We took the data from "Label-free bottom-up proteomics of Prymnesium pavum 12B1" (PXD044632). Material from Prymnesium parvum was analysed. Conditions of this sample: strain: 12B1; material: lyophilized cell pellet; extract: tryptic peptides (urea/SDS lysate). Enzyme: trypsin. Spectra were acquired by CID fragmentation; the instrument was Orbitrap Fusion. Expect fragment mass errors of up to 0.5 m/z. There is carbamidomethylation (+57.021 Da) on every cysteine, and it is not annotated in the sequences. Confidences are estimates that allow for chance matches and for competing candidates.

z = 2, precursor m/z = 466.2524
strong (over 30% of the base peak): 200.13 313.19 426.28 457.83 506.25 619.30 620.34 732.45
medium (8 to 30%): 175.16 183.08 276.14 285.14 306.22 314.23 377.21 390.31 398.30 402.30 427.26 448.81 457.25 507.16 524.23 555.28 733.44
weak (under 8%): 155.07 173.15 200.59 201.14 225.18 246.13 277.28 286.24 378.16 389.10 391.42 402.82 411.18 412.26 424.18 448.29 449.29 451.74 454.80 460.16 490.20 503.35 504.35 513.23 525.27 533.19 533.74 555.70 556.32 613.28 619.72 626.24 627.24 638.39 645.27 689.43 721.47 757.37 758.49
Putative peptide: AGAILEAMR (50%); or AQLLEMAR (50%)
The fragments do not clearly separate these candidates.
Precursor neutral mass: 930.490 Da
Peaks accounted for (first sequence): {"175.16": "y1", "183.08": "b3-NH3", "200.13": "b3", "306.22": "y2", "313.19": "b4", "377.21": "y3", "378.16": "y3 isotope", "398.30": "a5", "402.30": "y7++", "426.28": "b5", "427.26": "b5 isotope", "457.25": "p-H2O++", "506.25": "y4", "555.28": "b6", "619.30": "y5", "732.45": "y6", "733.44": "y6 isotope", "757.37": "b8"}